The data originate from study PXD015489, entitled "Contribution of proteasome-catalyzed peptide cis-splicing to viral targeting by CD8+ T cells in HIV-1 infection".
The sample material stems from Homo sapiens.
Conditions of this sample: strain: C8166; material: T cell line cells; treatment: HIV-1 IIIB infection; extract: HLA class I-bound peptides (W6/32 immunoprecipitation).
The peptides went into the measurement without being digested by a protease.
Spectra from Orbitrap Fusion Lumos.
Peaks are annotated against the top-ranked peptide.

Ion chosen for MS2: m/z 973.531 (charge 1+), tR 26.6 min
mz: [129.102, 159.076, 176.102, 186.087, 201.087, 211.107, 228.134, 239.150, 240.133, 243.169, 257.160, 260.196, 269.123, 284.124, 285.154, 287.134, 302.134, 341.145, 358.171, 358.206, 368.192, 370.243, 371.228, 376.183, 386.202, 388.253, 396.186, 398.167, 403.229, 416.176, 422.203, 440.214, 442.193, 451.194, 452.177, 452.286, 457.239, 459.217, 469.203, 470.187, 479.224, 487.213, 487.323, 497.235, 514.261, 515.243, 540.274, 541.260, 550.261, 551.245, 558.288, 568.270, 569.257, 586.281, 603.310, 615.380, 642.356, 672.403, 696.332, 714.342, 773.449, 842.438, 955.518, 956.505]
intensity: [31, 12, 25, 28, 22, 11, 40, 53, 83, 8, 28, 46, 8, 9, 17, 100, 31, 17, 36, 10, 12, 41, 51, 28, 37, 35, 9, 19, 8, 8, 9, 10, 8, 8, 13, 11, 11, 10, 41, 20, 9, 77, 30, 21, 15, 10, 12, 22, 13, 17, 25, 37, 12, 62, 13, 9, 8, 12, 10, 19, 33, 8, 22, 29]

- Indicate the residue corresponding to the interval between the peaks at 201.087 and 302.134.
  The difference is 101.047, which corresponds to threonine (T), residue mass 101.048.

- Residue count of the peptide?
  Its length is 9 residues.

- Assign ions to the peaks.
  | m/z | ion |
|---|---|
| 260.196 | y2 +KI |
| 388.253 | y3 +Q |
| 487.323 | y4 +V |
| 615.380 | y5 +Q |
| 672.403 | y6 +G |
| 773.449 | y7 +T |
| 201.087 | b2 +AE |
| 302.134 | b3 +T |
| 487.213 | b5 +GQ |
| 586.281 | b6 +V |
| 714.342 | b7 +Q |
| 842.438 | b8 +K |
| 370.243 | y3-H2O |
| 341.145 | b4-H2O |
| 469.203 | b5-H2O |
| 470.187 | b5-NH3 |
| 568.270 | b6-H2O |
| 569.257 | b6-NH3 |
| 696.332 | b7-H2O |
| 459.217 | a5 |
| 558.288 | a6 |
| 955.518 | p-H2O |
| 956.505 | p-NH3 |
| 269.123 | int. TGQ-H2O |
| 285.154 | int. GQV |
| 287.134 | int. TGQ |
| 386.202 | int. TGQV |
| 416.176 | int. ETGQ |

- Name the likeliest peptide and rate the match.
  AETGQVQKI
Probability correct: 99%

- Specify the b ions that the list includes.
  b2, b3, b5, b6, b7 and b8.

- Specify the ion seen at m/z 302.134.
  m/z 302.134 = b3; the first 3 residues (AET), charge 1+.

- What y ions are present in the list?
  y2, y3, y4, y5, y6 and y7.

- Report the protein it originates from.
  Clathrin heavy chain 1 (CLTC, Q00610), residues 493 to 501.